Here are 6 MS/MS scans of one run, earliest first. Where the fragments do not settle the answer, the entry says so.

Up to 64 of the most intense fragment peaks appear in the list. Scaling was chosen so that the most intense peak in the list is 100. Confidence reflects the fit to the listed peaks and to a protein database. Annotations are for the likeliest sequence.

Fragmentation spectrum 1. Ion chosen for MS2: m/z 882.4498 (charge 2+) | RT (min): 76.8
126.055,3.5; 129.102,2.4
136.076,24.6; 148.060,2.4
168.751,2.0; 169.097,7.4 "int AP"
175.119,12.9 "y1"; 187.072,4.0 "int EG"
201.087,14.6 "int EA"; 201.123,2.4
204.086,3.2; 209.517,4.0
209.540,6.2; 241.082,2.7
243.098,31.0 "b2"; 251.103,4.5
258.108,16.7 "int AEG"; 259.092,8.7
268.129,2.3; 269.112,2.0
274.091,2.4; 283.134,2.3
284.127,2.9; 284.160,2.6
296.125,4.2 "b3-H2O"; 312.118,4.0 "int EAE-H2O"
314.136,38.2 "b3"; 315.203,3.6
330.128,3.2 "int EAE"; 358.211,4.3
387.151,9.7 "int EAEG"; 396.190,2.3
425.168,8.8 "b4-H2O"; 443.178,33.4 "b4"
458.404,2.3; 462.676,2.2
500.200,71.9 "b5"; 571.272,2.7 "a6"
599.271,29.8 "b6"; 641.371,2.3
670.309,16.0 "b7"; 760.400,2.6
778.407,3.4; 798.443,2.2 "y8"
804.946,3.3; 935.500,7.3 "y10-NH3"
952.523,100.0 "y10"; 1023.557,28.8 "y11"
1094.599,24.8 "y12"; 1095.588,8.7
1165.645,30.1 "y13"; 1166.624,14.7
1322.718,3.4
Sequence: (+42.01)-AEAEGVAAAPGPASGPTLR (confident)
Modifications: acetylation on the N-terminus; Organism: Felis catus

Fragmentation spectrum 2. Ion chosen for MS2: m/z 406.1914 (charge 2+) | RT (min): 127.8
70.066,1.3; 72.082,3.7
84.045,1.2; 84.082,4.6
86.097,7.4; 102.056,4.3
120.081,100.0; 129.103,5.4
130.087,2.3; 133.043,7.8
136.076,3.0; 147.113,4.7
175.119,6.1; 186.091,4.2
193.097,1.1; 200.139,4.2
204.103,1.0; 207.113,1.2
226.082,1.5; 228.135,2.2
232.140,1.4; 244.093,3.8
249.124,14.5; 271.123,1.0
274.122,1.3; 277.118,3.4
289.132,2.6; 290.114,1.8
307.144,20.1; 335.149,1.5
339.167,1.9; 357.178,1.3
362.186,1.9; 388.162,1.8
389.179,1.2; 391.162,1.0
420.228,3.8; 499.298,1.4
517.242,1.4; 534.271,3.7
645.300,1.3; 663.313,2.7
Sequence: no reliable match

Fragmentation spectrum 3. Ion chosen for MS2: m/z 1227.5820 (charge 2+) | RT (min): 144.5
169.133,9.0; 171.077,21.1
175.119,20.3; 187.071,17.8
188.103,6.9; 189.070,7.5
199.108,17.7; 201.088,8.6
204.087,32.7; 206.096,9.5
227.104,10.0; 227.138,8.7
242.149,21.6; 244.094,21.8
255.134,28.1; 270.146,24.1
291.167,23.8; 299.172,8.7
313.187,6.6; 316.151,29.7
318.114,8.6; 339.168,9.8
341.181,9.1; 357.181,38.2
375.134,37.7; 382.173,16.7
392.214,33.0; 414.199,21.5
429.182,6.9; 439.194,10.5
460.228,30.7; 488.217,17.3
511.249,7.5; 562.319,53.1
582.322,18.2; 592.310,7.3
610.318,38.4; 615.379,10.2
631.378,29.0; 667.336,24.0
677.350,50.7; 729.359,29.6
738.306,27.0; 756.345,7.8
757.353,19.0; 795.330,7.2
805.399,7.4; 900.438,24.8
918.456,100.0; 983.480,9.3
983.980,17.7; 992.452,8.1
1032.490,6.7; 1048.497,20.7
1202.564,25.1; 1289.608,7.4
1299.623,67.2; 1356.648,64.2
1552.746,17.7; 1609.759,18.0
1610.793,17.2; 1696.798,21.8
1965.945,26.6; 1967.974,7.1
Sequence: no confident match

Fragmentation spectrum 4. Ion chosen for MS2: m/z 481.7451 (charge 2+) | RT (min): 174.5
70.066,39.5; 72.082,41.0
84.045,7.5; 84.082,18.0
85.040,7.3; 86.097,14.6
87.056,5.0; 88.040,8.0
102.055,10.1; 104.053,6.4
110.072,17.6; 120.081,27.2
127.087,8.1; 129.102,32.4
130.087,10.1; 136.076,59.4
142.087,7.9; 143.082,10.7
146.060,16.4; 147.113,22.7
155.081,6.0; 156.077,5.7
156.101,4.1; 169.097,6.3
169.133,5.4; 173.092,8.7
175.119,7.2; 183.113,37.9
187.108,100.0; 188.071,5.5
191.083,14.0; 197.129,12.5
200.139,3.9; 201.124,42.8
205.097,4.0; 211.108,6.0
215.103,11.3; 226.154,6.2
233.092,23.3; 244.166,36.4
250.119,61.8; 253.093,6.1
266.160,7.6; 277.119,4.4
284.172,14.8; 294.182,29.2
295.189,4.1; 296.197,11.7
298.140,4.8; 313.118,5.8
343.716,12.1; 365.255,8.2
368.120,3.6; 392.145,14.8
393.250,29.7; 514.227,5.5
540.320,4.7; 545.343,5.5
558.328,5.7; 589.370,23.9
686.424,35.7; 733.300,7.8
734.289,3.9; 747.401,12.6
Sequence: no peptide assigned

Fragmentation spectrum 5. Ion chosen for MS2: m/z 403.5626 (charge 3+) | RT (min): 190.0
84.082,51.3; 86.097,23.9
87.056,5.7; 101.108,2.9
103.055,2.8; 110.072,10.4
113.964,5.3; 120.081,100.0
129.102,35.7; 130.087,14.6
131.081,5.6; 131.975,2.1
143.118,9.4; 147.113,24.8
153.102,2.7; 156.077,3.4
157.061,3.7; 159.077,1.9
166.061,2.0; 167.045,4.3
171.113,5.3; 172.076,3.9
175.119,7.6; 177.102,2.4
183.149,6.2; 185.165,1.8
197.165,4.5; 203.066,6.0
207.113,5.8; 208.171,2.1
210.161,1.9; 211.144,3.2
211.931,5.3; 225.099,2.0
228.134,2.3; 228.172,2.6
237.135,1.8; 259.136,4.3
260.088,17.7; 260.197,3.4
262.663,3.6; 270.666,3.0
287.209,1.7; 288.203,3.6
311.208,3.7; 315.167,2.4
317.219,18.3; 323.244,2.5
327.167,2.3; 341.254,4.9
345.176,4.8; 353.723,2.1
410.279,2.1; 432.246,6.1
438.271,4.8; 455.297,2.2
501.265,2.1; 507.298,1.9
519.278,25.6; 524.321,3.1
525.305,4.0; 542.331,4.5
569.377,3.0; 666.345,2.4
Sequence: no peptide assigned

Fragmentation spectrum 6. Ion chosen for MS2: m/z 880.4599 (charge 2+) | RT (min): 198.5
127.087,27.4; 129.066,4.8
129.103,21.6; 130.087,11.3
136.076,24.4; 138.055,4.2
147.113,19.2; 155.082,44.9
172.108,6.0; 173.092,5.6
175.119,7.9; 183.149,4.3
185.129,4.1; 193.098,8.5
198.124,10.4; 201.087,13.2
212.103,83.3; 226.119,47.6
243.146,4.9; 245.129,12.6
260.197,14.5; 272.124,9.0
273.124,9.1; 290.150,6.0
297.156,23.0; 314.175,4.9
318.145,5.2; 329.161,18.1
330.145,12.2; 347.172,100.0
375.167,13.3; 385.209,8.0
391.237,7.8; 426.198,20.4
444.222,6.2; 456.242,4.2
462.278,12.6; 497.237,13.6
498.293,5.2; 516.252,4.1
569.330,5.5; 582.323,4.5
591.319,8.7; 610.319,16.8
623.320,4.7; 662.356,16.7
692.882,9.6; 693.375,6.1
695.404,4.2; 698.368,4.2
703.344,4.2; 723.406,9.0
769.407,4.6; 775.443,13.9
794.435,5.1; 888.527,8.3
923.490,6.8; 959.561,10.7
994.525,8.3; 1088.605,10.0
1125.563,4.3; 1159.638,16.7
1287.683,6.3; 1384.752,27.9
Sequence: no reliable match

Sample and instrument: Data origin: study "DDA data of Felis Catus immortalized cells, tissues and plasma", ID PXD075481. The sample derives from Felis catus. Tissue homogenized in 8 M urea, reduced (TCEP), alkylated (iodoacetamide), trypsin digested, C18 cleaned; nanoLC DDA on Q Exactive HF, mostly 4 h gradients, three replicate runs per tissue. The peptides come from proteins digested with trypsin. Peptides were fragmented with HCD and the spectra were recorded on Q Exactive HF.